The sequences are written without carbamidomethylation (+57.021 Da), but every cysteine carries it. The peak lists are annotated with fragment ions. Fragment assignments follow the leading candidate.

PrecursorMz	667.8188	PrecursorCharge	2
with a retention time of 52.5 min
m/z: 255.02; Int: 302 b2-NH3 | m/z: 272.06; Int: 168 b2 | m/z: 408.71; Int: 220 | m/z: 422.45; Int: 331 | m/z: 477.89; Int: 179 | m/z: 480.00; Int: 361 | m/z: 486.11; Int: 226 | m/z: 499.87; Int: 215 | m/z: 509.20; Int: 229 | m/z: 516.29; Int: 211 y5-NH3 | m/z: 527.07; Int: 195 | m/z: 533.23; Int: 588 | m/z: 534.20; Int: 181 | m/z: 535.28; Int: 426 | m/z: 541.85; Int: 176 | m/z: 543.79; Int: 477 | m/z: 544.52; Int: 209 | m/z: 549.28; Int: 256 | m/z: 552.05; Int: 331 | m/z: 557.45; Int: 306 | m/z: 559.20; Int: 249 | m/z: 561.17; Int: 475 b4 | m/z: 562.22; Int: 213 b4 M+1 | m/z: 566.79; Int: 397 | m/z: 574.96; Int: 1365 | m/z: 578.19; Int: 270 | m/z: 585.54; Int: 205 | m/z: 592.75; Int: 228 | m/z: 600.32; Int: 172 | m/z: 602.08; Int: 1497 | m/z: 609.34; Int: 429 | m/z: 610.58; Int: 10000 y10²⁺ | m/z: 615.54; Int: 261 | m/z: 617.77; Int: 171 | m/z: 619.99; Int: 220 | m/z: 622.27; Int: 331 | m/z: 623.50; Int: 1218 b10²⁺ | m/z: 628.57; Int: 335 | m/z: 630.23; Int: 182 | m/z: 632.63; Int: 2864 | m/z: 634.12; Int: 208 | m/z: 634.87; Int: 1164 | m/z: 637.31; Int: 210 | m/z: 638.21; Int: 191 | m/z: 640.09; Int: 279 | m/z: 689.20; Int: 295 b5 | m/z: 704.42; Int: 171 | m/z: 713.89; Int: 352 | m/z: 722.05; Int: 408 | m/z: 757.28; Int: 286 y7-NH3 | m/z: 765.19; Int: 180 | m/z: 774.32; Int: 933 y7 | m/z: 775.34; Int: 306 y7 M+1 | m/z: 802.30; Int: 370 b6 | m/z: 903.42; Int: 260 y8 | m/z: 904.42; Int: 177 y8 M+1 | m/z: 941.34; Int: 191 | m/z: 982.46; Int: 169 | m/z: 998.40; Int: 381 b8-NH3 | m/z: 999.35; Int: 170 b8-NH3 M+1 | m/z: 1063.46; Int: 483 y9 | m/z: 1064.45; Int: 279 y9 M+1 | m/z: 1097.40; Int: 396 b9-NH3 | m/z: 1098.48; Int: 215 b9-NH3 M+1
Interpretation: DRCEQIRGVMA
Confidence: very strong, 99%
Modified residues: only the fixed ones
Error: -0.0 ppm
Backbone bonds with an ion: 7 of 10
Observed mass: 1333.623 Da

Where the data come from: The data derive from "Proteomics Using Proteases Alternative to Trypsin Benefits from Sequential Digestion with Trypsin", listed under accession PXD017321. Sample species: Schizosaccharomyces pombe OY26. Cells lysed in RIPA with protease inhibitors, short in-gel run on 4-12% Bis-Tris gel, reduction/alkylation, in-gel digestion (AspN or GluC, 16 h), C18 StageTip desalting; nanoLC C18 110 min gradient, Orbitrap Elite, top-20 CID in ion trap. Protein digestion was performed with Asp-N. Mass spectrometer: LTQ Orbitrap Elite. Fragmentation method: CID. MS2 resolution: low (0.5 m/z tolerance).